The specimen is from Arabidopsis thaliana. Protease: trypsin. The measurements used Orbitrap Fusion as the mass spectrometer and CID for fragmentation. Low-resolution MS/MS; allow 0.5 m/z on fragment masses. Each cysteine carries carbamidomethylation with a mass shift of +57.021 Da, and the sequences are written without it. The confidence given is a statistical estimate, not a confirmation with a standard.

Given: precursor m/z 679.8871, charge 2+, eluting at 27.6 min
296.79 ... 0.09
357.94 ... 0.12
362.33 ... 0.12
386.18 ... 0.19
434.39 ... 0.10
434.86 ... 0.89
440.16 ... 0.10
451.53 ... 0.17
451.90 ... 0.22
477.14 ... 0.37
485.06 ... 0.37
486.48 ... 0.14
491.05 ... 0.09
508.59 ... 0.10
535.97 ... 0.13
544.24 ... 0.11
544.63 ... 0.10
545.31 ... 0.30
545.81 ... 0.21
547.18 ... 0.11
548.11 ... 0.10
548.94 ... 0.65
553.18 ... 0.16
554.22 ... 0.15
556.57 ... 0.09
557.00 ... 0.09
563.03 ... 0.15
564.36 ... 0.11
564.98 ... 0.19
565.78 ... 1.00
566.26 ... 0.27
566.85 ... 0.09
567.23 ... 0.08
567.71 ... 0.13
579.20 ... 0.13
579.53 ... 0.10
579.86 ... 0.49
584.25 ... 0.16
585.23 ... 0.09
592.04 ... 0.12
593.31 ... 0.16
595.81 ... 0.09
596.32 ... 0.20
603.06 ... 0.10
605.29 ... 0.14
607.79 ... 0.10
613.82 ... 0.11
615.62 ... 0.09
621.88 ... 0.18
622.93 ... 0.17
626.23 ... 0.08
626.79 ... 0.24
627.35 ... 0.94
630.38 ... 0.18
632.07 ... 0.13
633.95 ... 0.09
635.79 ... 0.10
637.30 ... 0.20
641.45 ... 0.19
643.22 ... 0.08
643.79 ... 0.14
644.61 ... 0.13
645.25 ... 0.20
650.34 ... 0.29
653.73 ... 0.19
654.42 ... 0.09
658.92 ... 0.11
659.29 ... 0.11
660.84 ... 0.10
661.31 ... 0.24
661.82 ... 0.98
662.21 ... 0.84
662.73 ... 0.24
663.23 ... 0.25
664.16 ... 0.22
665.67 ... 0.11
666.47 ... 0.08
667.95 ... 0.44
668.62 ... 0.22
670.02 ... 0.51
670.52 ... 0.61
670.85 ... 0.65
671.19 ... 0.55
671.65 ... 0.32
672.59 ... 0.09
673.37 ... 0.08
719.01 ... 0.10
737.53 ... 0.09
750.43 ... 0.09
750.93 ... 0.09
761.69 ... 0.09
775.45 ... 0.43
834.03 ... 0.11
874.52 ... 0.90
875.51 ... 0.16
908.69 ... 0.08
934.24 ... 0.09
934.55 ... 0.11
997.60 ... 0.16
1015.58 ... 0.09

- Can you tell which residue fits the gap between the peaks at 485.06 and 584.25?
  Gap of 99.19 observed, consistent with residue mass 99.07 for valine (V).

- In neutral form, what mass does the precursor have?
  The value is 1357.760 Da, the product of (m/z − 1.00728) and 2.

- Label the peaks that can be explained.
  y(4) at 362.33, y(5) at 477.14, y(6) at 605.29, y(8) at 775.45, y(9) at 874.52, y(12)++ at 579.86, b(4) at 386.18, b(5) at 485.06, b(6) at 584.25, b(10) at 997.60, b(6)-H2O at 566.26, prec-H2O++ at 670.85, y(9) iso1 at 875.51

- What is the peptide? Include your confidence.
  VTANVVVAKDGTGK
Confidence: 99%

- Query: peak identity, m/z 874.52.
  That's y(9) at m/z 874.52, in other words the last 9 residues (VVAKDGTGK), charge 1+.

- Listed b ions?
  b4, b5, b6 and b10.

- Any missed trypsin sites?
  Missed after K9; count 1.